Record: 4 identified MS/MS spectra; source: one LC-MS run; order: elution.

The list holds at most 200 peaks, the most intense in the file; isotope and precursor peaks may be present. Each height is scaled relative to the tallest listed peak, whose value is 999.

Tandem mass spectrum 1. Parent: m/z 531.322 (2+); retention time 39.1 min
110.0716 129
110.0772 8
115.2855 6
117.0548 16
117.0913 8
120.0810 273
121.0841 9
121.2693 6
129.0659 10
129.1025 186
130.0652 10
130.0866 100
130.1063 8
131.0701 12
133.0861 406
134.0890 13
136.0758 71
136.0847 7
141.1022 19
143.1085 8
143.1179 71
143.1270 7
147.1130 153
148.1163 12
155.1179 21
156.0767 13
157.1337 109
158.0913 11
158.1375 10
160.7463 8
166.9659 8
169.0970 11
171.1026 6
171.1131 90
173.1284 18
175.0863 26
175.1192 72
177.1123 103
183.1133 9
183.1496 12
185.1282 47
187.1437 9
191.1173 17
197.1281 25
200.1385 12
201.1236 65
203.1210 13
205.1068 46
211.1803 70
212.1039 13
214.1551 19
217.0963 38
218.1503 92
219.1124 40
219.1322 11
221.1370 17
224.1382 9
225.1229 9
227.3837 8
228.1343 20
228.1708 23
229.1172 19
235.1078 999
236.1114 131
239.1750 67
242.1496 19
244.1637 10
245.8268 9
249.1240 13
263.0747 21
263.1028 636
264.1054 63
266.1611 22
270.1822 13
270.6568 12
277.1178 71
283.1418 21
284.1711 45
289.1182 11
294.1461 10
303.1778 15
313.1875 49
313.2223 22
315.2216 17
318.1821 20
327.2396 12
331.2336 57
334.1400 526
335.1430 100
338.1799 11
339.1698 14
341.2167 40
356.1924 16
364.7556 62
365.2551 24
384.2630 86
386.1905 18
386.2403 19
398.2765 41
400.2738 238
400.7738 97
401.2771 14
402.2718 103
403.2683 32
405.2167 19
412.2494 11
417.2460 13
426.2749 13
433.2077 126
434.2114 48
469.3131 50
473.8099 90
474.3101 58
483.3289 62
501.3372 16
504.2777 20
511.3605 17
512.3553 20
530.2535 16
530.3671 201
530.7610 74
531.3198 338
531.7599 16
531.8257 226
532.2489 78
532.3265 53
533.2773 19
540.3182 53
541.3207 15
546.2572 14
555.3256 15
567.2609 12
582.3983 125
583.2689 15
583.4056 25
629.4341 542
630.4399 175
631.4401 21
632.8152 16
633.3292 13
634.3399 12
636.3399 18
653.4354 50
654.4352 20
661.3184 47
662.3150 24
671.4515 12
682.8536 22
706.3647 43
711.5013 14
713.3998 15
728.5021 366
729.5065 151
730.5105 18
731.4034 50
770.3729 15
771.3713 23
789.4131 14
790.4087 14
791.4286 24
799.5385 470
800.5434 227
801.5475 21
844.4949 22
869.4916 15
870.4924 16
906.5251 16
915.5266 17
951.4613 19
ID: DFAVVKALAK
Match probability: 99%
Competing matches: n/a
Calculated monoisotopic mass: 1060.6281 Da
Share of listed intensity explained: 70%
Bonds covered: 8 of 9
Order not shown by the fragments: V5-K6
Labelled peaks:
F immonium 120.0810
F immonium isotope 121.0841
y1-H2O 129.1025
y1-NH3 130.0866
y1-H2O isotope 130.1063
int(AV-CO) 143.1179
y1 147.1130
y1 isotope 148.1163
int(AL-CO) 157.1337
int(AL-CO) isotope 158.1375
int(AV) 171.1131
int(AL) 185.1282
int(FA-CO) 191.1173
y2-H2O 200.1385
y2-NH3 201.1236
y2 218.1503
int(FA) 219.1124
int(VK) 228.1708
a2 235.1078
a2 isotope 236.1114
b2 263.1028
b2 isotope 264.1054
int(AVV) 270.1822
y3-H2O 313.2223
y6(2+) 315.2216
int(FAV) 318.1821
int(VVK) 327.2396
y3 331.2336
b3 334.1400
b3 isotope 335.1430
y7(2+) 364.7556
y7(2+) isotope 365.2551
y4-H2O 384.2630
int(AVVK) 398.2765
y8(2+) 400.2738
y8(2+) isotope 400.7738
y8(2+) 2nd isotope 401.2771
y4 402.2718
a4 405.2167
b4 433.2077
b4 isotope 434.2114
y9(2+) 473.8099
y9(2+) isotope 474.3101
precursor(2+) 531.3198
precursor(2+) isotope 531.8257
precursor(2+) 2nd isotope 532.3265
y6 629.4341
y6 isotope 630.4399
y6 2nd isotope 631.4401
b7-H2O 713.3998
y7 728.5021
y7 isotope 729.5065
y7 2nd isotope 730.5105
b7 731.4034
y8 799.5385
y8 isotope 800.5434
y8 2nd isotope 801.5475
b8 844.4949
b9 915.5266

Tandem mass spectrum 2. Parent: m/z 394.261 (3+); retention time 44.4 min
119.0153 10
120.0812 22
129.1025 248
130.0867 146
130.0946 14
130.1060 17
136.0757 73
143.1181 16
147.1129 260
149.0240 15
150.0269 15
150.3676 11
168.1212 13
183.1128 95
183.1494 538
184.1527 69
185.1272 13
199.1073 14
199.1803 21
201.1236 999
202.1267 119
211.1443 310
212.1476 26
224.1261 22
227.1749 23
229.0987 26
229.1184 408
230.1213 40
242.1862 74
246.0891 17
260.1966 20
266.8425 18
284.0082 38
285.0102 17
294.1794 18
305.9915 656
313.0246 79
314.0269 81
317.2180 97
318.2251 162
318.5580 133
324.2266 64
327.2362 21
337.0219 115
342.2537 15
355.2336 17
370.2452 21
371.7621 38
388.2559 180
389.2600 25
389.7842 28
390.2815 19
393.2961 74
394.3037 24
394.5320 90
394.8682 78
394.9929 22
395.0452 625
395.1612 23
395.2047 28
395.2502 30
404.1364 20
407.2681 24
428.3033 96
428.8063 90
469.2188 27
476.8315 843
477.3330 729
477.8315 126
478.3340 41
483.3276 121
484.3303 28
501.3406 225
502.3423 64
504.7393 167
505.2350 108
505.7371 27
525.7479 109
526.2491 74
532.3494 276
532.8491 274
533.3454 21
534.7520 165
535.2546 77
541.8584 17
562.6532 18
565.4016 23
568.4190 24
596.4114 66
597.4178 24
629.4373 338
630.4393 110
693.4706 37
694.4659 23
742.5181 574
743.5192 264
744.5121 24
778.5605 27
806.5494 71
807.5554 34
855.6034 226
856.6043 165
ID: VEPLLKLAGIK
Match probability: 99%
Competing matches: n/a
Calculated monoisotopic mass: 1179.7591 Da
Share of listed intensity explained: 69%
Bonds covered: 9 of 10
Order not shown by the fragments: V1-E2
Labelled peaks:
y1-H2O 129.1025
y1-NH3 130.0867
y1-H2O isotope 130.1060
y1 147.1129
int(PL-CO) 183.1494
int(PL-CO) isotope 184.1527
int(LA) 185.1272
int(LL-CO) 199.1803
a2 201.1236
a2 isotope 202.1267
int(PL) 211.1443
int(PL) isotope 212.1476
int(LL) 227.1749
b2 229.1184
b2 isotope 230.1213
y2-H2O 242.1862
y2 260.1966
y3 317.2180
y9(3+) 318.2251
y9(3+) isotope 318.5580
int(PLL) 324.2266
int(LAGI) 355.2336
y4-H2O 370.2452
y7(2+) 371.7621
y4 388.2559
y4 isotope 389.2600
y8(2+) 428.3033
y8(2+) isotope 428.8063
y9(2+) 476.8315
y9(2+) isotope 477.3330
y9(2+) 2nd isotope 477.8315
y9(2+) 3rd isotope 478.3340
y5 501.3406
y5 isotope 502.3423
y10-H2O(2+) 532.3494
y10-H2O(2+) isotope 532.8491
y6 629.4373
y6 isotope 630.4393
y7 742.5181
y7 isotope 743.5192
y8 855.6034
y8 isotope 856.6043

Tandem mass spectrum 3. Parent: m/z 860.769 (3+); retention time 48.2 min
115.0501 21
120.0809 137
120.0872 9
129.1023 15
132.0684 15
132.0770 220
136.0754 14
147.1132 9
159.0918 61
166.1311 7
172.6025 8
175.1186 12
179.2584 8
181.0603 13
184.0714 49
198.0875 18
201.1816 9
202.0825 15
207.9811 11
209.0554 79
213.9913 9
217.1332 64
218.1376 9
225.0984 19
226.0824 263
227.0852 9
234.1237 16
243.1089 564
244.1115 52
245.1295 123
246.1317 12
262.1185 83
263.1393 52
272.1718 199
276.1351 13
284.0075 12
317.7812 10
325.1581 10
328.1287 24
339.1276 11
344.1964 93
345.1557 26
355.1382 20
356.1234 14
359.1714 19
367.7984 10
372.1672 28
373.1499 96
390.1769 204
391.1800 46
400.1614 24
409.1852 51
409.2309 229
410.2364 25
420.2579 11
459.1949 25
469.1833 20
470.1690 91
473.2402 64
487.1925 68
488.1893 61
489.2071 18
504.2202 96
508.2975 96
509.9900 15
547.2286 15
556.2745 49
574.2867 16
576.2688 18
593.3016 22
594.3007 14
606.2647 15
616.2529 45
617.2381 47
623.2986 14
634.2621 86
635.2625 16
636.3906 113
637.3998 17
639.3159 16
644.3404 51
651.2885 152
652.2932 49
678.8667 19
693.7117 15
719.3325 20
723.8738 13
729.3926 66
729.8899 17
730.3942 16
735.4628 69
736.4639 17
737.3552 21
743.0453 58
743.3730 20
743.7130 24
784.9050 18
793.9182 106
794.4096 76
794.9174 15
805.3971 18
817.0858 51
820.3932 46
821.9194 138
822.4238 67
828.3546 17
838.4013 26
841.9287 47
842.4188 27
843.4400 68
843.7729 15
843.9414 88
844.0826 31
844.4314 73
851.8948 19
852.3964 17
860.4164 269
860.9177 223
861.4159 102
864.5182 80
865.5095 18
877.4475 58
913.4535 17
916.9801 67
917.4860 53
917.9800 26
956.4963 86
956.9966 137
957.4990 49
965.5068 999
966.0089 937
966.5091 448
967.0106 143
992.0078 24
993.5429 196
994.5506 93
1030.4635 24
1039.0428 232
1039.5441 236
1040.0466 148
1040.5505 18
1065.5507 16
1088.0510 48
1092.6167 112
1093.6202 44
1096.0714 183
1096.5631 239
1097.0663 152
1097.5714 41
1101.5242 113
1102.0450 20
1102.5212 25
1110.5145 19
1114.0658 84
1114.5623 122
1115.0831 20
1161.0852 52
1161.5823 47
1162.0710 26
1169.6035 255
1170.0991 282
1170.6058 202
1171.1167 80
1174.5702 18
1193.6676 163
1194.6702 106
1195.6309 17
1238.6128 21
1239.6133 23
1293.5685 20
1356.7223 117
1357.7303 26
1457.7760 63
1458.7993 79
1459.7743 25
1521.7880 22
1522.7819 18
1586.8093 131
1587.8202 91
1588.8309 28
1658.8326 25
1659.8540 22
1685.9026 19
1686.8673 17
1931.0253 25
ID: NQFNFPFVETYTVEEVKVHPR
Match probability: 99%
Competing matches: n/a
Calculated monoisotopic mass: 2579.2809 Da
Share of listed intensity explained: 69%
Bonds covered: 18 of 20
Order not shown by the fragments: N1-Q2
Labelled peaks:
F immonium 120.0809
Y immonium 136.0754
y1 175.1186
int(FP-CO) 217.1332
int(FP-CO) isotope 218.1376
b2-H2O 225.0984
b2-NH3 226.0824
b2-NH3 isotope 227.0852
int(FN-CO) 234.1237
b2 243.1089
b2 isotope 244.1115
int(FP) 245.1295
int(FP) isotope 246.1317
int(FN) 262.1185
y2 272.1718
int(QF) 276.1351
int(PFV) 344.1964
int(NFP) 359.1714
b3-H2O 372.1672
b3-NH3 373.1499
b3 390.1769
b3 isotope 391.1800
int(FNF) 409.1852
y3 409.2309
y3 isotope 410.2364
int(PFVE) 473.2402
b4-NH3 487.1925
b4 504.2202
y4 508.2975
int(PFVET) 574.2867
b5-NH3 634.2621
b5-NH3 isotope 635.2625
y5 636.3906
y5 isotope 637.3998
b5 651.2885
b5 isotope 652.2932
y11(2+) 678.8667
y12(2+) 729.3926
y12(2+) isotope 729.8899
y12(2+) 2nd isotope 730.3942
y6 735.4628
y6 isotope 736.4639
int(PFVETY) 737.3552
y13-H2O(2+) 784.9050
y13(2+) 793.9182
y14(2+) 843.4400
y14(2+) isotope 843.9414
y15(2+) 916.9801
y15(2+) isotope 917.4860
y15(2+) 2nd isotope 917.9800
y16-H2O(2+) 956.4963
y16-NH3(2+) 956.9966
y16-NH3(2+) isotope 957.4990
y16(2+) 965.5068
y16(2+) isotope 966.0089
y16(2+) 2nd isotope 966.5091
y16(2+) 3rd isotope 967.0106
y8 993.5429
y8 isotope 994.5506
y17(2+) 1039.0428
y17(2+) isotope 1039.5441
y17(2+) 2nd isotope 1040.0466
y17(2+) 3rd isotope 1040.5505
y9 1092.6167
y9 isotope 1093.6202
y18(2+) 1096.0714
y19-NH3(2+) 1161.0852
y19-NH3(2+) isotope 1161.5823
y19(2+) 1169.6035
y19(2+) isotope 1170.0991
y19(2+) 2nd isotope 1170.6058
y19(2+) 3rd isotope 1171.1167
y10 1193.6676
y10 isotope 1194.6702
y11 1356.7223
y11 isotope 1357.7303
y12 1457.7760
y13 1586.8093
y13 isotope 1587.8202
y13 2nd isotope 1588.8309
y14 1685.9026

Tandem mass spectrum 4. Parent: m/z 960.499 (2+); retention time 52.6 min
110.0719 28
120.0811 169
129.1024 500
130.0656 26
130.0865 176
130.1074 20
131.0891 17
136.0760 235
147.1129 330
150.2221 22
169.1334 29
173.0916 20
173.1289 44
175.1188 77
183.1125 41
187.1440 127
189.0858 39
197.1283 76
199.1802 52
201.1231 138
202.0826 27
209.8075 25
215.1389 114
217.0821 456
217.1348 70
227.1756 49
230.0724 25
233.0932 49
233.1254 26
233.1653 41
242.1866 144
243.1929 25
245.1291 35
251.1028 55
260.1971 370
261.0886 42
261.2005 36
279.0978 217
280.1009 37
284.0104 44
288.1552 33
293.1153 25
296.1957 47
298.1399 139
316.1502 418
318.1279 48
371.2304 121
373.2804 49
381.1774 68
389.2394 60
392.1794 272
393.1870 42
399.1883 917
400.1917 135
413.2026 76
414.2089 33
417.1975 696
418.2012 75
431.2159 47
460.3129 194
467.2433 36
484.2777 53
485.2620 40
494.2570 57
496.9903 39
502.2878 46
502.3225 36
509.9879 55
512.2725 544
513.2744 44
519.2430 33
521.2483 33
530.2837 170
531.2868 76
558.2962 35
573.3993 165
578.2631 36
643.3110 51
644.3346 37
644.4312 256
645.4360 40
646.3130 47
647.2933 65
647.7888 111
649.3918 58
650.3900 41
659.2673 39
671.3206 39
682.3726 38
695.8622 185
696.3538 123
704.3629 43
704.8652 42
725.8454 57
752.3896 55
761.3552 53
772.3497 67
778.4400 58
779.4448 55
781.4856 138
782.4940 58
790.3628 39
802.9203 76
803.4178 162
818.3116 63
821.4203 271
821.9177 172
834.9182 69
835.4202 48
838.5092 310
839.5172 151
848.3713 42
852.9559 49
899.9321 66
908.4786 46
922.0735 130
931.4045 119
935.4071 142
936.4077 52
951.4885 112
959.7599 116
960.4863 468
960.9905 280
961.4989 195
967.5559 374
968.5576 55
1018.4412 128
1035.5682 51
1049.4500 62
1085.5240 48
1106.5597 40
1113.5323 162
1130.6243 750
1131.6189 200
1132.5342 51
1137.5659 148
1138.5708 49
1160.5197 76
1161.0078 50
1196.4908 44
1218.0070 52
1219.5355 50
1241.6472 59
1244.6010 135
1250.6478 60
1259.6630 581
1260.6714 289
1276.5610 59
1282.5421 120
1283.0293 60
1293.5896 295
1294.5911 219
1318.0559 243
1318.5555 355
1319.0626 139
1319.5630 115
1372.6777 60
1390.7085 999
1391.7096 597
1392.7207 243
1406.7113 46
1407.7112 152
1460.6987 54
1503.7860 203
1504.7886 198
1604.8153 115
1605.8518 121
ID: TDVTIMEYEGHALSLLK
Match probability: 99%
Competing matches: n/a
Calculated monoisotopic mass: 1918.9710 Da
Share of listed intensity explained: 66%
Bonds covered: 15 of 16
Order not shown by the fragments: T1-D2
Labelled peaks:
H immonium 110.0719
y1-H2O 129.1024
y1-NH3 130.0865
y1-H2O isotope 130.1074
y1-NH3 isotope 131.0891
Y immonium 136.0760
y1 147.1129
int(VT-CO) 173.1289
int(VT-H2O) 183.1125
int(TI-CO) 187.1440
a2 189.0858
int(TI-H2O) 197.1283
int(LL-CO) 199.1802
int(VT) 201.1231
int(TI) 215.1389
b2 217.0821
int(LL) 227.1756
int(ME-CO) 233.0932
y2-H2O 242.1866
y2-H2O isotope 243.1929
y2 260.1971
int(ME) 261.0886
y2 isotope 261.2005
a3 288.1552
int(EY) 293.1153
b3-H2O 298.1399
b3 316.1502
y3 373.2804
b4-H2O 399.1883
b4-H2O isotope 400.1917
b4 417.1975
b4 isotope 418.2012
y4 460.3129
y9(2+) 484.2777
a5 502.2878
b5-H2O 512.2725
b5-H2O isotope 513.2744
b5 530.2837
b5 isotope 531.2868
y5 573.3993
b6-H2O 643.3110
y6 644.4312
y6 isotope 645.4360
y12(2+) 695.8622
y13(2+) 752.3896
b7-H2O 772.3497
y7 781.4856
y7 isotope 782.4940
b7 790.3628
y14(2+) 802.9203
y8 838.5092
y8 isotope 839.5172
b8-H2O 935.4071
b8-H2O isotope 936.4077
precursor-H2O(2+) 951.4885
precursor(2+) 960.4863
precursor(2+) isotope 960.9905
precursor(2+) 2nd isotope 961.4989
y9 967.5559
y9 isotope 968.5576
y10 1130.6243
y10 isotope 1131.6189
y11-H2O 1241.6472
y11 1259.6630
y11 isotope 1260.6714
b11 1276.5610
y12-H2O 1372.6777
y12 1390.7085
y12 isotope 1391.7096
y12 2nd isotope 1392.7207
b13 1460.6987
y13 1503.7860
y13 isotope 1504.7886
y14 1604.8153

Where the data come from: Sample species: Homo sapiens. Peptides were produced with trypsin as the protease. Fragmentation type: HCD.